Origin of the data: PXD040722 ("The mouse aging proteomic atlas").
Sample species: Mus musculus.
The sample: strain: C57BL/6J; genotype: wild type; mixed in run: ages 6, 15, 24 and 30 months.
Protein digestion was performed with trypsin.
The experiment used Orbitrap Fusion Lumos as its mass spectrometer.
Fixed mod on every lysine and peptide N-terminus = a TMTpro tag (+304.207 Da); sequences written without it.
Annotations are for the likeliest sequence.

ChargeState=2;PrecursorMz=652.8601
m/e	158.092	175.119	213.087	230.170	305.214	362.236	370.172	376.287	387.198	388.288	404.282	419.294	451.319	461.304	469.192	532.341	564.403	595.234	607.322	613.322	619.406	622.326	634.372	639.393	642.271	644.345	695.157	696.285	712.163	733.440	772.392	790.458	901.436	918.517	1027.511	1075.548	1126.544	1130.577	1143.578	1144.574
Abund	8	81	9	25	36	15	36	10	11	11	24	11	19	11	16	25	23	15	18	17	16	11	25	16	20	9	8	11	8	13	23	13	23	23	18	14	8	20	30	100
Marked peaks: y1 +R = 175.119, y3 +PD = 387.198, y7 = 772.392, y8 +E = 901.436, b1 +V = 404.282, b3 +ET = 634.372, b4 +V = 733.440, b5 +G = 790.458, b6 +Q = 918.517, y1-NH3 = 158.092, y3-NH3 = 370.172, a1 = 376.287, p-NH3^2 = 644.345, tag ion = 305.214
Call: VETVGQPDR (99%)
PTMs: only the fixed ones; Formula: C49[13C]7H94N14[15N]2O19; Calculated monoisotopic mass: 1303.7057 Da; Mass error: -0.0 ppm; Matched intensity: 40%; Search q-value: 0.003; Protein: Cytokine receptor-like factor 3 (Crlf3, Q9Z2L7); Position in protein: 321-329; Organism: Mus musculus; Order taken from the database: P7-D8